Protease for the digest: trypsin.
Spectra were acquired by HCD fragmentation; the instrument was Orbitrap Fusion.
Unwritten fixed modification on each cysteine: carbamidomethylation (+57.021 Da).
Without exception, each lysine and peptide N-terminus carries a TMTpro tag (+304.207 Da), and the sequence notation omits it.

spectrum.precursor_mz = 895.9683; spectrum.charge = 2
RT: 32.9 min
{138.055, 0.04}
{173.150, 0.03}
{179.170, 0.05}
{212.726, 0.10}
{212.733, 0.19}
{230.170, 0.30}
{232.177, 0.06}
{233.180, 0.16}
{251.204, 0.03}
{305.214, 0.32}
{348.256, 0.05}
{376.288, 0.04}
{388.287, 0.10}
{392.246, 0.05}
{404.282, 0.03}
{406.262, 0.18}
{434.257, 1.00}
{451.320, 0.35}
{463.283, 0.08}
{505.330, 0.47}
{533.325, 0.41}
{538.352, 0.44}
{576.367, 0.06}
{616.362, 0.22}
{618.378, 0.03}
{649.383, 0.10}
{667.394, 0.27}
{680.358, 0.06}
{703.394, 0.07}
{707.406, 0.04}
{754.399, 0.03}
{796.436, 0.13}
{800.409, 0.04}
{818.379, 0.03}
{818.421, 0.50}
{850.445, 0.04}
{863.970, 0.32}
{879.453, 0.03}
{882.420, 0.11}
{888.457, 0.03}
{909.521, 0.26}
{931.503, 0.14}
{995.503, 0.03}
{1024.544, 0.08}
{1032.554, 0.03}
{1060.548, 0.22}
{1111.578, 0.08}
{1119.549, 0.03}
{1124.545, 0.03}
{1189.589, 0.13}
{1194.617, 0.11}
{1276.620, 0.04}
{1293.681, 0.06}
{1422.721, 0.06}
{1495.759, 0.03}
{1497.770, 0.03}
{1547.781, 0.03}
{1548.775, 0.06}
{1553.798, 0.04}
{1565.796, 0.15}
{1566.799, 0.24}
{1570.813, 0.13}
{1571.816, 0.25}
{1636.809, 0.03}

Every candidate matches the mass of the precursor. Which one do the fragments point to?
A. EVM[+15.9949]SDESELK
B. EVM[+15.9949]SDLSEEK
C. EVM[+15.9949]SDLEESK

Best fit: C

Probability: 0.99
Peak annotations:
305.214  tag ion
406.262  a1
434.257  b1
451.320  y1
505.330  a2
533.325  b2
538.352  y2
616.362  b3-CH4SO
649.383  y3-H2O
667.394  y3
680.358  b3
703.394  b4-CH4SO
796.436  y4
818.421  b5-CH4SO
863.970  parent-CH4SO++
882.420  b5
909.521  y5
931.503  b6-CH4SO
995.503  b6
1024.544  y6
1060.548  b7-CH4SO
1111.578  y7
1124.545  b7
1189.589  b8-CH4SO
1194.617  y8-CH4SO
1276.620  b9-CH4SO
1293.681  y9-CH4SO